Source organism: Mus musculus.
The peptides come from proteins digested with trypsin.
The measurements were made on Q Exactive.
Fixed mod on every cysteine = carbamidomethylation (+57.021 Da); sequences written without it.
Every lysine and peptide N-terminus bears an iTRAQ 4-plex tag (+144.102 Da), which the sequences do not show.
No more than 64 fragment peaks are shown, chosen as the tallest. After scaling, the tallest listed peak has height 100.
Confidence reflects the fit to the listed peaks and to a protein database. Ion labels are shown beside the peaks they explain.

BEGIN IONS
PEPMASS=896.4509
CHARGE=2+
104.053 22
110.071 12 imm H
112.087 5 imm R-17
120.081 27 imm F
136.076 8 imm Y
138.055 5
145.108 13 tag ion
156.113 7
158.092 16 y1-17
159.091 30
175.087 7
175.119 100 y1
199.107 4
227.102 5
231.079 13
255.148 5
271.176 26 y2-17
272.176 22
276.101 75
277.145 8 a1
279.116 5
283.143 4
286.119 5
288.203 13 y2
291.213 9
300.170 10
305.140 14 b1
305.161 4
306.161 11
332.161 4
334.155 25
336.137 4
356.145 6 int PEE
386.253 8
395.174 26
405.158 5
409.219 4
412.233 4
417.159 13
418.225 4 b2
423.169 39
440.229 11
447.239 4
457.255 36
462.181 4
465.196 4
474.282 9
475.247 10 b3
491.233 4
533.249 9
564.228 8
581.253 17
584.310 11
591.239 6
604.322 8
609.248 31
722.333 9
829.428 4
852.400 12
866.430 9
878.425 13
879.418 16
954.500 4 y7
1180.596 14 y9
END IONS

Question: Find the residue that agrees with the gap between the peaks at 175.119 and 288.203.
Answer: Observed 113.084, residue mass 113.084, matched to leucine or isoleucine (L/I).

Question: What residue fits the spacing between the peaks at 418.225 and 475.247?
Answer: The gap equals 57.022 and corresponds to glycine (G), which has a residue mass of 57.021.

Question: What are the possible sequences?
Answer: CLGHPEEFYNLLR, firm

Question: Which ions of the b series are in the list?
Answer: b1, b2 and b3.

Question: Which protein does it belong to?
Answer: Squalene synthase (Fdft1, P53798), residues 6 to 18 (other genes whose proteins hold it: 1).

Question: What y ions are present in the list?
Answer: y1, y2, y7 and y9.